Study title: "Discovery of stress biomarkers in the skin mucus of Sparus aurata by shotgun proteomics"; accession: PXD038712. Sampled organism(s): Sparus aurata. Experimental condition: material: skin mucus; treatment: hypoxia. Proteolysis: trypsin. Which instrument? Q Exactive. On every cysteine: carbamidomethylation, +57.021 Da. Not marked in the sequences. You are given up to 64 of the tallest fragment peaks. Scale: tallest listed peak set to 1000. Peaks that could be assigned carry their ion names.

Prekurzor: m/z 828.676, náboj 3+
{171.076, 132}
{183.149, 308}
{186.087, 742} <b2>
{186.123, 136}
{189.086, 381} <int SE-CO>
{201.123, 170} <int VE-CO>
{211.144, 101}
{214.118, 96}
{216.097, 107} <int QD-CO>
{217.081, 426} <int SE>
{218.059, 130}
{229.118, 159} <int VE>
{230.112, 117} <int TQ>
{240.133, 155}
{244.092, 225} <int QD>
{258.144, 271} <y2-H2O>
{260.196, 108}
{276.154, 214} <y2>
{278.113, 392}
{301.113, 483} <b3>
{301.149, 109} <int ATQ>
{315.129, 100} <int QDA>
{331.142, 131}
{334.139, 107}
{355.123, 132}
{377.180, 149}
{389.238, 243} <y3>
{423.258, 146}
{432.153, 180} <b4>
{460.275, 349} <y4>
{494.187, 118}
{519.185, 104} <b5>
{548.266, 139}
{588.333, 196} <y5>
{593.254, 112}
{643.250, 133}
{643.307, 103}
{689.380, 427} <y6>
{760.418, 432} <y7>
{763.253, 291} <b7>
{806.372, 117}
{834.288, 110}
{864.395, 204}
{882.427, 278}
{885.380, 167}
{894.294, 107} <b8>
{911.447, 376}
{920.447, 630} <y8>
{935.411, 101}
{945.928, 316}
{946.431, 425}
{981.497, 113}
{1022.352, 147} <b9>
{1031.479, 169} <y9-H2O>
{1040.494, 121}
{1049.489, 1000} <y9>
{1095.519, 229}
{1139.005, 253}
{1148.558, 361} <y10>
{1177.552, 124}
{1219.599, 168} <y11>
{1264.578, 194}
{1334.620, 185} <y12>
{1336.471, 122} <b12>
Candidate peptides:
1. NADMSEDMQQDAVECATQALEK [strong]
Elemental formula: C97H158N28O42S3 | Calculated mass: 2483.0251 Da | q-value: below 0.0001 | Source protein: Dynein light chain (dynll1, A0A671YLY3) | Protein positions: 10-31 | Protein's organism: Sparus aurata